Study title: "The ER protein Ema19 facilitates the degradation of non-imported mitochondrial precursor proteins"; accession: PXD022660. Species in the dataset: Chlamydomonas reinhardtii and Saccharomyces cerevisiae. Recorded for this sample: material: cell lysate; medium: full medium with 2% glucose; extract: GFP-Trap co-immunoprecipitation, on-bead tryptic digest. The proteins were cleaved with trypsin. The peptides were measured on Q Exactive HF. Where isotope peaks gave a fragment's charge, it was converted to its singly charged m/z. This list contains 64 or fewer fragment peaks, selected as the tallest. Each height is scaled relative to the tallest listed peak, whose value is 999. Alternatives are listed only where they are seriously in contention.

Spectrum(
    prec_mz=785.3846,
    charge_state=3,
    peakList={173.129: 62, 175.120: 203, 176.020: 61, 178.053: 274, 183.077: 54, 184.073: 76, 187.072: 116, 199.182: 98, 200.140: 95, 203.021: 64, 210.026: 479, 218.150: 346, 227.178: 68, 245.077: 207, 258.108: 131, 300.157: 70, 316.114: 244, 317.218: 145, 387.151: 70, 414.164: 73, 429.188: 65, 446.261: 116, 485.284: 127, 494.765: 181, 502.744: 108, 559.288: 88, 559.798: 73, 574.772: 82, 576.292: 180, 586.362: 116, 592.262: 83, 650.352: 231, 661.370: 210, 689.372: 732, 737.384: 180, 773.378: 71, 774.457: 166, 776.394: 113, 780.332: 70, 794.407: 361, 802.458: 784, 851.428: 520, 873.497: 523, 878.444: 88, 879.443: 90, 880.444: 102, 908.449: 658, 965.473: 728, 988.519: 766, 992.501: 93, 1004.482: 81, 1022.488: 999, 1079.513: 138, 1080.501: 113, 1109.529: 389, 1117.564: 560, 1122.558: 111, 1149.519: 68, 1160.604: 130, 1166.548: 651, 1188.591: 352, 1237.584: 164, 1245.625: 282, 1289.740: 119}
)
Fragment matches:
187.072 internal AD
199.182 internal LL-CO
200.140 y2-H2O
218.150 y2
227.178 internal LL
245.077 internal DE
258.108 internal EAG
300.157 internal LAD
316.114 internal ADE
317.218 y3
387.151 internal ADEA
446.261 y4
494.765 b8 2+
502.744 y12-H2O 2+
559.288 b9 2+
574.772 y14-H2O 2+
576.292 b4
650.352 y6
689.372 b5
737.384 y7
776.394 y8-H2O
794.407 y8
802.458 b6
851.428 y9
873.497 b7
908.449 y10
965.473 y11
988.519 b8
1004.482 y12-H2O
1022.488 y12
1109.529 y13
1117.564 b9
1149.519 y14-NH3
1160.604 a10
1166.548 y14
1188.591 b10
1237.584 y15
1245.625 b11
Possible sequences:
1. YRQQLLADEAGSGGGGGSGFEVAK, high
Mods: none
Error: +0.9 ppm
Backbone bonds with an ion: 18 of 23
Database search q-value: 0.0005
Neutral mass: 2353.132 Da
Residues the ladder does not order: Y1-Q4, G19-F20, A23-K24